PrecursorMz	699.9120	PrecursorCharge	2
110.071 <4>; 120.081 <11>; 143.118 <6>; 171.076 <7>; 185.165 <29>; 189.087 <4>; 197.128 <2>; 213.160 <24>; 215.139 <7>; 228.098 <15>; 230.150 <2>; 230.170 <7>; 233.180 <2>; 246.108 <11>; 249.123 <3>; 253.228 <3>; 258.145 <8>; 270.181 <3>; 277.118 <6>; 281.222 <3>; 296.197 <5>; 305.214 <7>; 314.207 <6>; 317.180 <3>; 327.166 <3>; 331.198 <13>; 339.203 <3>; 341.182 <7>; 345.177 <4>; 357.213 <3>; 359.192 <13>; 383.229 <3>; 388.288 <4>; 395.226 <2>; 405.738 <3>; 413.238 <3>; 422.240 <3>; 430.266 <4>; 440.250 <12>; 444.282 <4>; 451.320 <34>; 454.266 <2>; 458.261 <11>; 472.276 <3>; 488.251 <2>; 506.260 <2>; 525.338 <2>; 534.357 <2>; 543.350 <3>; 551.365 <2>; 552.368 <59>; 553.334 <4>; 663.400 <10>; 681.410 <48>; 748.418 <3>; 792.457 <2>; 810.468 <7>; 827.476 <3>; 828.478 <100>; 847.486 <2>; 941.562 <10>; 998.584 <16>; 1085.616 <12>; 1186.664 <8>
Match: VLTSGIFETK(+304.21)
P(correct): 99%
Modified residues: a TMTpro tag on K10
Theoretical neutral mass: 1397.8091 Da
Error: +0.3 ppm
Matched intensity: 81%
Cleavages seen: 8 of 9
Measured neutral mass: 1397.809 Da
Order not shown by the fragments: V1-L2
Fragment assignments:
110.071 <4> n/a; 120.081 <11> immonium F; 143.118 <6> n/a; 171.076 <7> internal TS-H2O; 185.165 <29> a2; 189.087 <4> internal TS; 197.128 <2> internal LT-H2O; 213.160 <24> b2; 215.139 <7> internal LT; 228.098 <15> internal TSG-H2O; 230.150 <2> n/a; 230.170 <7> n/a; 233.180 <2> n/a; 246.108 <11> internal TSG; 249.123 <3> internal FE-CO; 253.228 <3> n/a; 258.145 <8> internal SGI; 270.181 <3> n/a; 277.118 <6> internal FE; 281.222 <3> n/a; 296.197 <5> b3-H2O; 305.214 <7> intact tag; 314.207 <6> b3; 317.180 <3> n/a; 327.166 <3> n/a; 331.198 <13> n/a; 339.203 <3> n/a; 341.182 <7> n/a; 345.177 <4> n/a; 357.213 <3> n/a; 359.192 <13> internal LTSG; 383.229 <3> b4-H2O; 388.288 <4> n/a; 395.226 <2> n/a; 405.738 <3> n/a; 413.238 <3> n/a; 422.240 <3> n/a; 430.266 <4> a5; 440.250 <12> b5-H2O; 444.282 <4> n/a; 451.320 <34> y1; 454.266 <2> n/a; 458.261 <11> b5; 472.276 <3> n/a; 488.251 <2> n/a; 506.260 <2> n/a; 525.338 <2> n/a; 534.357 <2> y2-H2O; 543.350 <3> n/a; 551.365 <2> n/a; 552.368 <59> y2; 553.334 <4> b6-H2O; 663.400 <10> y3-H2O; 681.410 <48> y3; 748.418 <3> n/a; 792.457 <2> n/a; 810.468 <7> y4-H2O; 827.476 <3> n/a; 828.478 <100> y4; 847.486 <2> n/a; 941.562 <10> y5; 998.584 <16> y6; 1085.616 <12> y7; 1186.664 <8> y8

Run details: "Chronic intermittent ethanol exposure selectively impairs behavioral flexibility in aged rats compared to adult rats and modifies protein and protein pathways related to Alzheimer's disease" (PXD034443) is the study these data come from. Organism(s): Rattus norvegicus. Experimental condition: material: hippocampus; time: young adult (8 weeks old at start); tmt mix: ethanol gavage and water gavage rats; fraction: 6. Digestion protease: trypsin. Measured on Q Exactive HF.